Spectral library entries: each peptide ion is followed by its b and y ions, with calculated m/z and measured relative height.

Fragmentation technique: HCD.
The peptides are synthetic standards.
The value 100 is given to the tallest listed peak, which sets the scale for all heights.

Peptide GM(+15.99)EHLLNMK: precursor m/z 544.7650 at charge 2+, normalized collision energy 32
147.1128	100	y1
205.0641	12	b2
278.1533	29	y2
378.2153	12	y6 2+
392.1962	28	y3
442.7366	13	y7 2+
471.1656	9	b4
505.2803	29	y4
516.2543	21	y8 2+
584.2497	18	b5
618.3643	38	y5
697.3338	27	b6
755.4233	41	y6
811.3767	29	b7
884.4658	26	y7
942.4172	10	b8

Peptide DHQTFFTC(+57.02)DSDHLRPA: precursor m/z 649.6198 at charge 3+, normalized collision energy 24
187.1077	27	y2
253.0931	100	b2
297.1795	14	y5 2+
343.2088	13	y3
381.1517	30	b3
398.2090	10	y7 2+
455.7225	4	y8 2+
456.2929	11	y4
482.1994	9	b4
535.7378	12	y9 2+
586.2617	15	y10 2+
593.3518	7	y5
629.2678	10	b5
659.7959	30	y11 2+
708.3787	6	y6
733.3301	28	y12 2+
776.3362	7	b6
783.8539	44	y13 2+
795.4108	7	y7
847.8832	70	y14 2+
880.8759	7	b14 2+
910.4377	11	y8
1171.5160	6	y10

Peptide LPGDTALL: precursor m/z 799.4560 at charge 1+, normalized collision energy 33
211.1441	15	b2
245.1860	10	y2
268.1656	10	b3
383.1925	41	b4
484.2402	20	b5
555.2773	100	b6
668.3614	44	b7
686.3719	63	y7

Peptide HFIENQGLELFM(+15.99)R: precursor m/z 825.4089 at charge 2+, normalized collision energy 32
175.1190	10	y1
285.1346	100	b2
398.2187	21	b3
469.2228	6	y3
527.2612	12	b4
582.3068	6	y4
641.3042	6	b5
711.3494	6	y5
769.3628	8	b6
824.4335	2	y6
881.4550	15	y7
1009.5135	6	y8
1068.5109	6	b9
1123.5564	10	y9
1181.5950	4	b10
1252.5990	15	y10
1365.6831	23	y11
1512.7516	4	y12